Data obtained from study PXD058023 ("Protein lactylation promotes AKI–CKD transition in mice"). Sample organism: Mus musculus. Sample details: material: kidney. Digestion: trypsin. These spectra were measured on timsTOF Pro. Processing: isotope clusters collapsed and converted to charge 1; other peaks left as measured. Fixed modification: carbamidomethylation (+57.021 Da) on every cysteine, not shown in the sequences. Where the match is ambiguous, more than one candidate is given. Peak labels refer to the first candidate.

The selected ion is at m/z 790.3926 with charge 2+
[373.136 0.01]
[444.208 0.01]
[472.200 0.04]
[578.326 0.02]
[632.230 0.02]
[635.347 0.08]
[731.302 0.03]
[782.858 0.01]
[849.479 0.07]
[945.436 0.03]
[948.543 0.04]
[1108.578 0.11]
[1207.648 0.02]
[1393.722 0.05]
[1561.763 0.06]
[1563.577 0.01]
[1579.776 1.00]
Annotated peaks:
| m/z | ion |
|---|---|
| 578.33 | y5 |
| 635.35 | y6 |
| 849.48 | y7 |
| 948.54 | y8 |
| 1108.58 | y9 |
| 1207.65 | y10 |
| 1393.72 | y12 |
| 373.14 | b4 |
| 472.20 | b5 |
| 632.23 | b6 |
| 731.30 | b7 |
| 945.44 | b8 |
| 444.21 | a5 |
| 1579.78 | prec |
Leading candidate: GEGEVCVK[hydroxyisobutyryl]GANVFK
P(correct): 90%
Lower-ranked matches: none in contention
PTMs: hydroxyisobutyrylation on K8
Elemental formula: C68H110N18O23S
Calculated mass: 1578.7712 Da
Mass error: -0.3 ppm
Explained intensity: 95%
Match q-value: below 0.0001
Taxon: Mus musculus